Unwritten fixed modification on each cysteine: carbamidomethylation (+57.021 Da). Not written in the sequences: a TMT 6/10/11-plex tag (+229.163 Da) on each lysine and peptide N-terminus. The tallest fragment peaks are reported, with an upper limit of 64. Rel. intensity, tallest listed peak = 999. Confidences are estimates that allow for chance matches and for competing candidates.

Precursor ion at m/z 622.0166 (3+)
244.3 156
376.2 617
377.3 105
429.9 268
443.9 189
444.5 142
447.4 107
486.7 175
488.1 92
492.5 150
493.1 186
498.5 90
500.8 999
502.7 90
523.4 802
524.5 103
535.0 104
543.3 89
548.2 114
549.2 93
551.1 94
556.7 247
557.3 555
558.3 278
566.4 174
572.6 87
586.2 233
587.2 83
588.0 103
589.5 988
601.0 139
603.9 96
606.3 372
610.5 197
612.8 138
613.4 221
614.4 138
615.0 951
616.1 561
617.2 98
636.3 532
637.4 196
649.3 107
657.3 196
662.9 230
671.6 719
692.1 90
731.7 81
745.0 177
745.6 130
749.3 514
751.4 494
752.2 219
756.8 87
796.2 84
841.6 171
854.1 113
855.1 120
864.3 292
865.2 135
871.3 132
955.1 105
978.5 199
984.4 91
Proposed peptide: DLQYHNLDLFK (confident)
Modifications: only the fixed ones
Elemental formula: C81[13C]8H136N18[15N]2O23
Theoretical neutral mass: 1863.0296 Da
Precursor mass error: -0.9 ppm
Bond coverage: 8 of 10
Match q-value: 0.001
Identified fragments: y1+ (376.2), y2+ (523.4), y3+ (636.3), y4+ (751.4), y6+ (978.5), b3+ (586.2), b4+ (749.3), b5++ (443.9), b6++ (500.8), b7++ (557.3), b8++ (615.0), b9++ (671.6), b10++ (745.0), y1+ M+1 (377.3), y2+ M+1 (524.5), b3+ M+1 (587.2), y3+ M+1 (637.4), y4+ M+1 (752.2)

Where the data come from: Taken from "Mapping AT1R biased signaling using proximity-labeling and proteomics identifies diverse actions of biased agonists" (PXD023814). Organism of origin: Homo sapiens. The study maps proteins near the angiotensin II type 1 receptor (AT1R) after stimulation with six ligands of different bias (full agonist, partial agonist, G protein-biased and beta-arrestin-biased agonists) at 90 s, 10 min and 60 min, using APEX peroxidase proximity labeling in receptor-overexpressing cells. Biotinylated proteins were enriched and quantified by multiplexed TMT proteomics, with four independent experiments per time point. Enzyme used for proteolysis: trypsin. Fragmentation = CID. MS2 resolution: low (0.5 m/z tolerance).